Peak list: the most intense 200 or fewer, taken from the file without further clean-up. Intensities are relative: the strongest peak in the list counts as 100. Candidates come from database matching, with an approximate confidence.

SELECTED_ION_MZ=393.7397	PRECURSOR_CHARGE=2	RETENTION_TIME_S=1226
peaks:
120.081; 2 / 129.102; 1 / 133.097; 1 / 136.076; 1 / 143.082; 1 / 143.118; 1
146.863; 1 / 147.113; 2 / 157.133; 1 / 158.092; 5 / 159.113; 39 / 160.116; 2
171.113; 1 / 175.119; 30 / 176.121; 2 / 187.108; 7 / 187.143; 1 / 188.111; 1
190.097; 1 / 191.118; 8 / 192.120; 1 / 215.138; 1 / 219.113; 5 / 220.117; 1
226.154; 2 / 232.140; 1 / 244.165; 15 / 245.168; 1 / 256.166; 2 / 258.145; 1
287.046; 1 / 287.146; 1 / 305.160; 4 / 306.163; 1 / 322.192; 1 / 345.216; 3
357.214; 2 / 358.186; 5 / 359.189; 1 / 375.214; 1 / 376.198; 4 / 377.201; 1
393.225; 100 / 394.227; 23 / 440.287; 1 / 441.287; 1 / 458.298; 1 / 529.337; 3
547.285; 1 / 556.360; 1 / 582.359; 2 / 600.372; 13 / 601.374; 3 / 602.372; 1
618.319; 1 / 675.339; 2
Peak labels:
147.113,y1+ +K
244.165,y2+ +P
345.216,y3+ +T
458.298,y4+ +L
529.337,y5+ +A
600.372,y6+ +A
187.108,b2+ +SV
258.145,b3+ +A
129.102,y1-H2O+
226.154,y2-H2O+
440.287,y4-H2O+
256.166,y5-H2O++
582.359,y6-H2O+
159.113,a2+
143.082,internal AA
143.118,internal VA-CO
171.113,internal VA
187.143,internal LT-CO
215.138,internal LT
357.214,internal AALT
160.116,a2+ isotope
188.111,b2+ isotope
245.168,y2+ isotope
441.287,y4-H2O+ isotope
601.374,y6+ isotope
602.372,y6+ 2nd isotope
First choice: SVAALTPK (99%)
PTMs: none
Calculated monoisotopic mass: 785.4647 Da
Share of listed intensity explained: 34%
Backbone bonds with an ion: 6 of 7
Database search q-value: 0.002
Protein's organism: Escherichia coli
Neutral mass: 785.465 Da
Peptide ends: one end was not made by the enzyme
Stretches of unproven order: S1-V2

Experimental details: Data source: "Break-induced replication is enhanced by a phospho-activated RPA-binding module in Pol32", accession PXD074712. Species listed for the study: Escherichia coli and Saccharomyces cerevisiae. Sample conditions: material: recombinant Trx-Pol32 RBM (aa 248-264) fusion protein expressed in E. coli; treatment: in vitro kinase reaction with TAP-tagged Cdc5. The digesting enzyme was trypsin. Mass spectrometer Orbitrap Exploris 480, fragmentation HCD.